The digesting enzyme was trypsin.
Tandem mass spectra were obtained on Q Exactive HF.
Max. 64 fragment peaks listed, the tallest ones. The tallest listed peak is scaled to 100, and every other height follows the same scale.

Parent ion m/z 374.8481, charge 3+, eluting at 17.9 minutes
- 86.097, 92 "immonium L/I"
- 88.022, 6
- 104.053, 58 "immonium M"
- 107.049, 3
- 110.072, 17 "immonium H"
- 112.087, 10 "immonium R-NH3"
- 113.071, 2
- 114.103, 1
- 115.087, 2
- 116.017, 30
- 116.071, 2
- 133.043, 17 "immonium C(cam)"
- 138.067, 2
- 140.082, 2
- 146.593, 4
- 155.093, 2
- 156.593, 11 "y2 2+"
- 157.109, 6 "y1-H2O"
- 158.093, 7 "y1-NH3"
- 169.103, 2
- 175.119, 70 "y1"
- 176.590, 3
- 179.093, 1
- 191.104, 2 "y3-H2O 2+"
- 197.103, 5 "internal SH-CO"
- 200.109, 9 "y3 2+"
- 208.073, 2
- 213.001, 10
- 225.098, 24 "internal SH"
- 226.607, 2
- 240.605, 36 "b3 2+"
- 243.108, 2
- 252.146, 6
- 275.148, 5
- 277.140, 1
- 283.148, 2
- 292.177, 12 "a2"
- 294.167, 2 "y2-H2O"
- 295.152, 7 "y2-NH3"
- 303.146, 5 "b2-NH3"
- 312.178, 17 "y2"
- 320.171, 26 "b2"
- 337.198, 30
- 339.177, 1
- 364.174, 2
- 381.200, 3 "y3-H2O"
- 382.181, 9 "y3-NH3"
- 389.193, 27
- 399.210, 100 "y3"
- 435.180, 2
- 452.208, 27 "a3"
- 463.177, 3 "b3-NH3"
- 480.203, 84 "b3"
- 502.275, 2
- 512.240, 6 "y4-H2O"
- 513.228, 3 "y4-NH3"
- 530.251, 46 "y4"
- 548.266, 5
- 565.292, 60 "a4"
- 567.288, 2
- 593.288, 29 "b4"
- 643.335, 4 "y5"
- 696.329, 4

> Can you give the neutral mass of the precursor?
By the relation M = (m/z − 1.00728) × 3, M is 1121.522 Da.

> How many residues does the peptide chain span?
Peptide length = 8 residues.

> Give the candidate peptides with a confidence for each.
RYC(cam)LMSHR
Chance of being right: 0.99

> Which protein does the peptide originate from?
Peptidoglycan-recognition protein (DPMN_056893, A0A9D4CSJ6), residues 157 to 164.

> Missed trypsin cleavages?
Uncut after R1; total 1.

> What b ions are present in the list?
b2, b3 and b4.